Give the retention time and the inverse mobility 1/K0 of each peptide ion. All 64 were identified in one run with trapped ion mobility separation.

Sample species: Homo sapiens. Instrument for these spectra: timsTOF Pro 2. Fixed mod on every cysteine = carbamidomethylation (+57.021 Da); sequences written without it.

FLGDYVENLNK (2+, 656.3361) RT 67.7 min; 1/K0 = 0.965
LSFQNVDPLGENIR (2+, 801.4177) RT 77.5 min; 1/K0 = 1.065
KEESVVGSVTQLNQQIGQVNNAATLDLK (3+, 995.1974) RT 80.0 min; 1/K0 = 1.071
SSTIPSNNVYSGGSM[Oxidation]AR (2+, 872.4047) RT 42.3 min; 1/K0 = 1.101
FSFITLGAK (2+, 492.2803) RT 74.3 min; 1/K0 = 0.850
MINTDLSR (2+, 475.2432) RT 41.5 min; 1/K0 = 0.850
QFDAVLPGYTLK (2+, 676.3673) RT 74.8 min; 1/K0 = 1.033
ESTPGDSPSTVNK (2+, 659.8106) RT 29.6 min; 1/K0 = 0.943
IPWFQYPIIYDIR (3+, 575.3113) RT 101.3 min; 1/K0 = 0.858
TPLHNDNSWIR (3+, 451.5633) RT 44.9 min; 1/K0 = 0.791
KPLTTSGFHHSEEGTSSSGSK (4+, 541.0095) RT 14.4 min; 1/K0 = 0.803
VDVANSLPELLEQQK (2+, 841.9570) RT 80.3 min; 1/K0 = 1.107
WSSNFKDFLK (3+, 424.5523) RT 66.1 min; 1/K0 = 0.807
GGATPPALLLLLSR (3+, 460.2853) RT 97.0 min; 1/K0 = 0.845
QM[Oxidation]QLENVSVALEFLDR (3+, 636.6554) RT 92.0 min; 1/K0 = 0.952
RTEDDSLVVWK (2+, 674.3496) RT 55.3 min; 1/K0 = 0.993
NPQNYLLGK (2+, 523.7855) RT 48.7 min; 1/K0 = 0.907
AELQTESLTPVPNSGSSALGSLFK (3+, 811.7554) RT 87.8 min; 1/K0 = 0.991
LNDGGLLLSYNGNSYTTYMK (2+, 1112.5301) RT 81.0 min; 1/K0 = 1.279
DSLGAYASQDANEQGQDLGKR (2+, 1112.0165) RT 49.1 min; 1/K0 = 1.304
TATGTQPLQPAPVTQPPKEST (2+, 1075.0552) RT 53.1 min; 1/K0 = 1.226
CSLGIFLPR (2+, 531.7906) RT 74.6 min; 1/K0 = 0.891
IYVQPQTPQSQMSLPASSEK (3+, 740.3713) RT 61.0 min; 1/K0 = 0.956
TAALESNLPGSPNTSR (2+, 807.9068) RT 51.0 min; 1/K0 = 1.063
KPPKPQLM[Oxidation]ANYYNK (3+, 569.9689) RT 33.6 min; 1/K0 = 0.876
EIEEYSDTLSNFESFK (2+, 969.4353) RT 79.9 min; 1/K0 = 1.159
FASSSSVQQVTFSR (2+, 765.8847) RT 54.7 min; 1/K0 = 1.044
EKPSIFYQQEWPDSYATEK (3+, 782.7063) RT 68.9 min; 1/K0 = 0.976
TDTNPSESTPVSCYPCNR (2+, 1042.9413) RT 46.1 min; 1/K0 = 1.184
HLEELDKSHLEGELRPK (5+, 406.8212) RT 46.7 min; 1/K0 = 0.792
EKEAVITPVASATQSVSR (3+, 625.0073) RT 52.4 min; 1/K0 = 0.884
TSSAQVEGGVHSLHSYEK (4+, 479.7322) RT 36.4 min; 1/K0 = 0.823
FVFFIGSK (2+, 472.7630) RT 76.6 min; 1/K0 = 0.834
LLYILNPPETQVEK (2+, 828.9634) RT 77.1 min; 1/K0 = 1.123
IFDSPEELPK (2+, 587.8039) RT 59.9 min; 1/K0 = 0.908
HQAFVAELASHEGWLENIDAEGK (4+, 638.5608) RT 78.9 min; 1/K0 = 0.912
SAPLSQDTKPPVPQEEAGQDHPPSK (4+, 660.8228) RT 44.1 min; 1/K0 = 0.958
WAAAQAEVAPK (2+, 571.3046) RT 43.7 min; 1/K0 = 0.942
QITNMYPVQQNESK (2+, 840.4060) RT 50.1 min; 1/K0 = 1.082
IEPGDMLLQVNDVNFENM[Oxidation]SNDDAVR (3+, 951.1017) RT 88.3 min; 1/K0 = 1.034
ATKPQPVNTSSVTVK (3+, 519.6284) RT 34.1 min; 1/K0 = 0.814
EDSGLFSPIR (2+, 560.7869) RT 63.3 min; 1/K0 = 0.892
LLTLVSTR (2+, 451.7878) RT 57.3 min; 1/K0 = 0.845
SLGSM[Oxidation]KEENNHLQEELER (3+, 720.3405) RT 40.6 min; 1/K0 = 0.952
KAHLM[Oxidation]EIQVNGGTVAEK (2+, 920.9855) RT 38.6 min; 1/K0 = 1.135
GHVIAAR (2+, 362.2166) RT 50.0 min; 1/K0 = 0.762
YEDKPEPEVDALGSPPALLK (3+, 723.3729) RT 72.5 min; 1/K0 = 0.942
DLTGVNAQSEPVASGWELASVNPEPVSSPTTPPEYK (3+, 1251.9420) RT 88.5 min; 1/K0 = 1.168
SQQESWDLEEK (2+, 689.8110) RT 48.4 min; 1/K0 = 0.987
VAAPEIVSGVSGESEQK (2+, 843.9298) RT 56.9 min; 1/K0 = 1.072
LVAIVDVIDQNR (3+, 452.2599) RT 77.8 min; 1/K0 = 0.807
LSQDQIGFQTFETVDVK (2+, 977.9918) RT 79.5 min; 1/K0 = 1.181
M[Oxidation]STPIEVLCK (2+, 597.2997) RT 57.2 min; 1/K0 = 0.921
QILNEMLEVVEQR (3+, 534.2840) RT 90.4 min; 1/K0 = 0.839
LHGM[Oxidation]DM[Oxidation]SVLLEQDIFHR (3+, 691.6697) RT 66.7 min; 1/K0 = 0.990
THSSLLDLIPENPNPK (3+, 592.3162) RT 73.1 min; 1/K0 = 0.907
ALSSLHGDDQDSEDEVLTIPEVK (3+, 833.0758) RT 72.3 min; 1/K0 = 1.080
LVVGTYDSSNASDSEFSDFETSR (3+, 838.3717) RT 73.7 min; 1/K0 = 0.987
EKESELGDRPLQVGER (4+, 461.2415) RT 40.1 min; 1/K0 = 0.860
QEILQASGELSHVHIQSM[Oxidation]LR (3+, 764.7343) RT 64.0 min; 1/K0 = 1.038
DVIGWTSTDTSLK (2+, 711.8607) RT 68.8 min; 1/K0 = 1.021
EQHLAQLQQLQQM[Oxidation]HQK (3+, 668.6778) RT 42.5 min; 1/K0 = 0.966
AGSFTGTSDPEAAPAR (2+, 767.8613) RT 40.6 min; 1/K0 = 1.015
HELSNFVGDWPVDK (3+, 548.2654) RT 69.1 min; 1/K0 = 0.878